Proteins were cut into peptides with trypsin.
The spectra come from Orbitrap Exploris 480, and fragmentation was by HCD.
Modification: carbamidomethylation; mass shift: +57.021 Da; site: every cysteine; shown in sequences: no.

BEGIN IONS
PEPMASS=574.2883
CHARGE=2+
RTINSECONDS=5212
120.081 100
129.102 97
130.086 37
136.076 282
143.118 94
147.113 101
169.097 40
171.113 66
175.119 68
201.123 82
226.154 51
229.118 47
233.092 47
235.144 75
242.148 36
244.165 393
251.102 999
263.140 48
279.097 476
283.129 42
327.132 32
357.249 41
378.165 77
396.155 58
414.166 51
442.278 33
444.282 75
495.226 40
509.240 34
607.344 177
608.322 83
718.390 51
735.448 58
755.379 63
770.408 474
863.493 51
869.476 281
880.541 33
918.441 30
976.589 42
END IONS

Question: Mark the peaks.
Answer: 129.102 is y(1)-H2O, 130.086 is y(1)-NH3, 136.076 is imm(Y), 147.113 is y(1), 201.123 is SL internal, 226.154 is y(2)-H2O, 235.144 is YV-CO internal, 244.165 is y(2), 251.102 is a(2), 263.140 is YV internal, 279.097 is b(2), 327.132 is YY internal, 357.249 is y(3), 378.165 is b(3), 396.155 is YYS-H2O internal, 414.166 is YYS internal, 444.282 is y(4), 607.344 is y(5), 770.408 is y(6), 869.476 is y(7)

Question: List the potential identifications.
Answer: {"DYVYYSLPK": "99%"}

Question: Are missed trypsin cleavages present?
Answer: None were missed.

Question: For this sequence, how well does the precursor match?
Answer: The calculated m/z equals 574.2871; accordingly, the error equals +2.0 ppm.

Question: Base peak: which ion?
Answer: It is a(2) at m/z 251.102: the first 2 residues (DY), charge 1+, minus CO.

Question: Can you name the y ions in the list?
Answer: y1, y2, y3, y4, y5, y6 and y7.